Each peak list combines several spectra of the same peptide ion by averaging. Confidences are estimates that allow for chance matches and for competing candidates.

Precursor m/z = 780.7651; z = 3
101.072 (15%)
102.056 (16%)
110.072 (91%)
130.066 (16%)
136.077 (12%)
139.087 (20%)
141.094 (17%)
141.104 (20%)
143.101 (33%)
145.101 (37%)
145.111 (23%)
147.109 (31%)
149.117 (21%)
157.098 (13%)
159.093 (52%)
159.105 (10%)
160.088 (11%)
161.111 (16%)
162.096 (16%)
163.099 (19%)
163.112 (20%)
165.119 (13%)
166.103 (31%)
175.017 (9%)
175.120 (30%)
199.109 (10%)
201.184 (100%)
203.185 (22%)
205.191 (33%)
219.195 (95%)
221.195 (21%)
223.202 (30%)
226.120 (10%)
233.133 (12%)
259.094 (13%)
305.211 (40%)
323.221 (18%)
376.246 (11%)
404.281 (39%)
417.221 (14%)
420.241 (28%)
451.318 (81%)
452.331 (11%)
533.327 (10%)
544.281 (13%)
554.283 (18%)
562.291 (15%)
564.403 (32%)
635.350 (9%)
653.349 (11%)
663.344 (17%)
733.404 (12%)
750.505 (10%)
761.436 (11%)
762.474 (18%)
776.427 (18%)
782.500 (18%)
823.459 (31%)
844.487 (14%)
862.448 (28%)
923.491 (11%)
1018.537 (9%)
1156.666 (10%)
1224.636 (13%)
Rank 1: [+304.2054]-DGWLFTAEHTQSVLK[+304.2054] - secure
Chemical formula: C93[13C]14H166N26[15N]2O30; Calculated mass: 2339.2735 Da; Explained intensity: 29%; Bonds covered: 8 of 14; Species: Escherichia coli
What each peak is: 101.072 Imm-Q, 102.056 Imm-E, 110.072 Imm-H, 159.093 Imm-W, 305.211 tag ion, 420.241 b1+, 451.318 y1+, 564.403 y2+, 635.350 a3+, 663.344 b3+, 750.505 y4+, 776.427 b4+, 923.491 b5+, 1224.636 b8+

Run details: Taxon: Escherichia coli. The technique used to fragment the peptides was HCD.